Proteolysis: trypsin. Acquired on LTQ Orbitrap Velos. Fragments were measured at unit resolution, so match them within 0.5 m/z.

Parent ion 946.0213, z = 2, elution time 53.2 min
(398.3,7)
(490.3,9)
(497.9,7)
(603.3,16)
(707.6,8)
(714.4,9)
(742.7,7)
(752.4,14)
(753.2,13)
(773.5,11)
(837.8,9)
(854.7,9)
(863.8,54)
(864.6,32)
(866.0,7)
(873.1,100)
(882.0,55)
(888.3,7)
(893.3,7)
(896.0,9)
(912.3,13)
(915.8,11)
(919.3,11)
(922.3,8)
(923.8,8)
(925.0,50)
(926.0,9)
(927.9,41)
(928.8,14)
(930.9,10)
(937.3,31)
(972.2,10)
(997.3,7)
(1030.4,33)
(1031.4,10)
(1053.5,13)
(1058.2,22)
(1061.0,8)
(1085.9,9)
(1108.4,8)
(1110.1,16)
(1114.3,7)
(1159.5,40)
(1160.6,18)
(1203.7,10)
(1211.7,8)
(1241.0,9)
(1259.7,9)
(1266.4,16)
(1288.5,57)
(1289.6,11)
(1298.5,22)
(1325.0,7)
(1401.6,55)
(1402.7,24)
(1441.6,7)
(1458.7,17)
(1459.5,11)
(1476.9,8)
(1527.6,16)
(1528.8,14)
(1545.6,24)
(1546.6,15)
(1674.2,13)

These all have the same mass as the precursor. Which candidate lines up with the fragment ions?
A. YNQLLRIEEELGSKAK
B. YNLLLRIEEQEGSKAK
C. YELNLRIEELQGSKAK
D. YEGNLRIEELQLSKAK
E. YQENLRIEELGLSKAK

Candidate A: YNQLLRIEEELGSKAK.

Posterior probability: 99%
Fragment assignments: {"y5": 490.3, "y6": 603.3, "y7-H2O": 714.4, "b13^2": 773.5, "b15^2": 873.1, "parent-H2O^2": 937.3, "b8": 1030.4, "b8+i": 1031.4, "b9": 1159.5, "b9+i": 1160.6, "y11": 1259.7, "b10": 1288.5, "b10+i": 1289.6, "b11": 1401.6, "b11+i": 1402.7, "b12-NH3": 1441.6, "b12": 1458.7, "b12+i": 1459.5, "b13-H2O": 1527.6, "b13-H2O+i": 1528.8, "b13": 1545.6, "b13+i": 1546.6}